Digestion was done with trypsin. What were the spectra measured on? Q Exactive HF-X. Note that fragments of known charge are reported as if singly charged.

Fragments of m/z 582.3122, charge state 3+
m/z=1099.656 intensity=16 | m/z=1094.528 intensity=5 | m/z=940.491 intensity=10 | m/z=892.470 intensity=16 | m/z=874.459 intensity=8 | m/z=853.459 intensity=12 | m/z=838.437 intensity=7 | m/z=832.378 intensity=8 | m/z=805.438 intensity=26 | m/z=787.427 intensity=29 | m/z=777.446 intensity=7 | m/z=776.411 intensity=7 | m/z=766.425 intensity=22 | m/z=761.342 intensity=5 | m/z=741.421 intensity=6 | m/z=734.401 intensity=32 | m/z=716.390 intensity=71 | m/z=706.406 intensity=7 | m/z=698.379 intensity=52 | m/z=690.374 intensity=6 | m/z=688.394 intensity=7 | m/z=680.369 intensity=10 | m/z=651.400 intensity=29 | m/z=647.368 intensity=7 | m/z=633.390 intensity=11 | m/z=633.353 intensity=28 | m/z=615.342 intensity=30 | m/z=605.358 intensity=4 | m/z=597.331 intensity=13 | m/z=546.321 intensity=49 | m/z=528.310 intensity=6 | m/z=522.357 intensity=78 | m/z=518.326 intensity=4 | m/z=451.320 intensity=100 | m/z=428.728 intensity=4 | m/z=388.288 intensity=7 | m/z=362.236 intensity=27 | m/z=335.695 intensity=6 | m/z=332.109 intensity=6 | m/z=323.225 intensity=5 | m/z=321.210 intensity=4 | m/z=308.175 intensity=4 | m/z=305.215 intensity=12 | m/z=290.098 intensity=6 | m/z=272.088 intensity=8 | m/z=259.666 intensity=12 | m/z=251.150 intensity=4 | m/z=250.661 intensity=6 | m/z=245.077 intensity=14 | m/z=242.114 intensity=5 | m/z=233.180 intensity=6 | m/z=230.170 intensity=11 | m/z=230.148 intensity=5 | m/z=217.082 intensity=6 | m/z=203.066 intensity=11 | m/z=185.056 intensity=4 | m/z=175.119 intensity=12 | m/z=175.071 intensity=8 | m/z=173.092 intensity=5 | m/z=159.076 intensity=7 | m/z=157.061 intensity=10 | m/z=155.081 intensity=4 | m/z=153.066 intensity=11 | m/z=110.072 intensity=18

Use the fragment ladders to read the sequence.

Given a precursor m/z of 582.3122 and a charge of 3+, the neutral mass equals 1743.915 Da.

Take water plus a proton (19.018) as the start and read the y series from the C-terminus:
y1 451.320: +432.302 = K(+304.21)
y2 522.357: +71.037 = A
y3 651.400: +129.043 = E
y4 766.425: +115.025 = tentatively D
y5 853.459: +87.034 = S
y6 940.491: +87.032 = S
End of the y ladder to MH+: 804.43 = a gap that this step does not resolve

From a start of one proton (1.007), the b ions read from the N-terminal end:
b1 362.236: +361.229 = G with the terminal +304.21
b3 546.321: +184.085 = a gap, perhaps P + S
b4 633.353: +87.032 = S
b5 734.401: +101.048 = T
b6 805.438: +71.037 = A
b7 892.470: +87.032 = S
b9 1094.528: +202.058 = a gap, perhaps A + M, or D + S
Delta mass, final b ion to full peptide (MH+ minus water): 632.38 = a gap that this step does not resolve

Result: (+304.21)-G<gap 184.085>STASS<gap 115.025>EAK(+304.21), incomplete where a mass is shown.

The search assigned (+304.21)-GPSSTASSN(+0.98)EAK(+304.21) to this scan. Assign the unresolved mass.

Gap 184.085 -> PS (184.085)
Gap 115.025 -> N(+0.98) (115.027)
Whole peptide: calculated 1743.914 Da, measured 1743.915.

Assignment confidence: 99%
Ion assignments: 451.320: y1, 522.357: y2, 651.400: y3, 766.425: y4, 853.459: y5, 940.491: y6, 362.236: b1, 546.321: b3, 633.353: b4, 734.401: b5, 805.438: b6, 892.470: b7, 1094.528: b9, 633.390: y3-H2O, 528.310: b3-H2O, 615.342: b4-H2O, 716.390: b5-H2O, 787.427: b6-H2O, 874.459: b7-H2O, 518.326: a3, 605.358: a4, 706.406: a5, 777.446: a6, 155.081: internal TA-H2O, 157.061: internal SS-H2O, 159.076: internal AS, 173.092: internal TA, 175.071: internal SS, 185.056: internal SN(+0.98)-H2O, 203.066: internal SN(+0.98), 217.082: internal N(+0.98)E-CO, 245.077: internal N(+0.98)E, 272.088: internal SSN(+0.98)-H2O, 290.098: internal SSN(+0.98), 332.109: internal SN(+0.98)E, 305.215: tag ion